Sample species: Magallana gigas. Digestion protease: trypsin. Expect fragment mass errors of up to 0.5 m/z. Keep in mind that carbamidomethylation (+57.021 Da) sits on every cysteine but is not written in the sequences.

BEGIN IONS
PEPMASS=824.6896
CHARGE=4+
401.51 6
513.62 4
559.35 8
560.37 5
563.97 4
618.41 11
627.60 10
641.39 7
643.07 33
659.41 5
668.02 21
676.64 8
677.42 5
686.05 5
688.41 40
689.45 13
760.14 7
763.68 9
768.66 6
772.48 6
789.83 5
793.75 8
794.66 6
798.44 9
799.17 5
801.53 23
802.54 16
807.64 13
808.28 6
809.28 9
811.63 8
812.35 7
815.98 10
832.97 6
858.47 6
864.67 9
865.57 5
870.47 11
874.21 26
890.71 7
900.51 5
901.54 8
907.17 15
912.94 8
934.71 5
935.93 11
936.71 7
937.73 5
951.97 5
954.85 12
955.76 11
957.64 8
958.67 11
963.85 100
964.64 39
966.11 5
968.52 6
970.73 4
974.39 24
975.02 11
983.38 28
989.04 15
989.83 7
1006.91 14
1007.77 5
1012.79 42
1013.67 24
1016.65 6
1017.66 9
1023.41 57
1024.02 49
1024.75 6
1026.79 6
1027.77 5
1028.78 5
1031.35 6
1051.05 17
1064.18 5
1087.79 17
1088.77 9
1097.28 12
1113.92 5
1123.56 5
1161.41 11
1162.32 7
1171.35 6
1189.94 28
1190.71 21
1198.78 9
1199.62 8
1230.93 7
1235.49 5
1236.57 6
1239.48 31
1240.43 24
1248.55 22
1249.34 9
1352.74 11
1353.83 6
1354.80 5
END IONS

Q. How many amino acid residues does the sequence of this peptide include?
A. It has 29 residues.

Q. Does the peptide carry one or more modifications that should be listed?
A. No, there is none to report.

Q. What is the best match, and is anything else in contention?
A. EVFDSVLNHETVPLVVHYLFGVLENLANK, almost certain

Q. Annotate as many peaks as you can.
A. 559.35 y5 | 643.07 y17^3 | 688.41 y6 | 689.45 y6 isotope | 772.48 b7-18 | 798.44 y21^3 | 801.53 y7 | 809.28 y14^2 | 858.47 y15^2 | 870.47 b23^3 | 874.21 y23^3 | 900.51 y8 | 957.64 y9 | 958.67 b17^2 | 963.85 y17^2 | 974.39 y26^3 | 989.04 b26^3 | 1012.79 b27^3 or y18^2 | 1023.41 y27^3 or b9-18 | 1198.78 b21^2 | 1248.55 b22^2 | 1352.74 b12-18 | 1353.83 b12-18 isotope

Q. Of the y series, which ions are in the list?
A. y5, y6, y7, y8, y9, y14, y15, y17, y21, y23 and y26.